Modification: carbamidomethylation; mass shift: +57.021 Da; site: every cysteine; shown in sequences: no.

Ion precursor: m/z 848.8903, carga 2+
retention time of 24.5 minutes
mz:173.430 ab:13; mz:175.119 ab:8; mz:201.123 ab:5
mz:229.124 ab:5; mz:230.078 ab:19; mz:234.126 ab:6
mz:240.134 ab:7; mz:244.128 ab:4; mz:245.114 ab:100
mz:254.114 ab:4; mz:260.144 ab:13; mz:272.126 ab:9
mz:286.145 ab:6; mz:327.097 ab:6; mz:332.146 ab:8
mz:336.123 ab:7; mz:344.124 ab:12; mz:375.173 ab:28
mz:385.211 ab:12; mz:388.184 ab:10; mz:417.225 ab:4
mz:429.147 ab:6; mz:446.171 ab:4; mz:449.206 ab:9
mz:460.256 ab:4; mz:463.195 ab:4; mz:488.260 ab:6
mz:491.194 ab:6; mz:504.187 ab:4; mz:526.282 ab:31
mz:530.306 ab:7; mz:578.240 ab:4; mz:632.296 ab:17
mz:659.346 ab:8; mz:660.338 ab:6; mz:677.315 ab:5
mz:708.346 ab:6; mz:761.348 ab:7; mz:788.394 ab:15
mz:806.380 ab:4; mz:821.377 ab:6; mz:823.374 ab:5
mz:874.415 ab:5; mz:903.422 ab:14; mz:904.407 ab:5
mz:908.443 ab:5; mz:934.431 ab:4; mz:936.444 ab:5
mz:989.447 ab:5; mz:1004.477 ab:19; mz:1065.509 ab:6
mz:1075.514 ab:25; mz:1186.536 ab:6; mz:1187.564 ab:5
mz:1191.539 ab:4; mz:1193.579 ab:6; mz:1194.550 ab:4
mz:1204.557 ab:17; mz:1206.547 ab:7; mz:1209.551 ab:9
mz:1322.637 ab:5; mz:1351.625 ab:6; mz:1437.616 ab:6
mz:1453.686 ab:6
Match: MKDLGYDLEKN[Deamidated]GSPE (0.95)
Mods: deamidation on N11
Molecular formula: C72H113N17O28S
Monoisotopic mass: 1695.7662 Da
Mass error: -0.1 ppm
Source protein: DNA-directed RNA polymerase subunit alpha (rpoA, Q8RE44)
Taxon: Fusobacterium nucleatum
Residues the ladder does not order: M1-K2, G5-Y6, N11-G12, P14-E15
Fragment assignments: 245.114 [y2] | 260.144 [b2] | 332.146 [y3] | 336.123 [internal GYD] | 375.173 [b3] | 388.184 [internal KN[Deamidated]GS] | 449.206 [internal DLGY] | 488.260 [b4] | 504.187 [y5] | 632.296 [y6] | 708.346 [b6] | 761.348 [y7] | 823.374 [b7] | 874.415 [y8] | 936.444 [b8] | 989.447 [y9] | 1065.509 [b9] | 1191.539 [y11-H2O] | 1193.579 [b10] | 1209.551 [y11] | 1322.637 [y12] | 1437.616 [y13]

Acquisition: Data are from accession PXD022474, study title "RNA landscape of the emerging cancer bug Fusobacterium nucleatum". Organism of origin: Fusobacterium nucleatum subsp. nucleatum ATCC 23726. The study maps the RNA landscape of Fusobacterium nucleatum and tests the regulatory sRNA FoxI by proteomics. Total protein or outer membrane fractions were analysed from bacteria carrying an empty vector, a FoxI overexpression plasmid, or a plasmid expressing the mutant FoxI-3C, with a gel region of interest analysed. Conditions of this sample: strain: ATCC 23726. Protease: trypsin. Mass spectrometer: Orbitrap Fusion. Fragmentation method: HCD.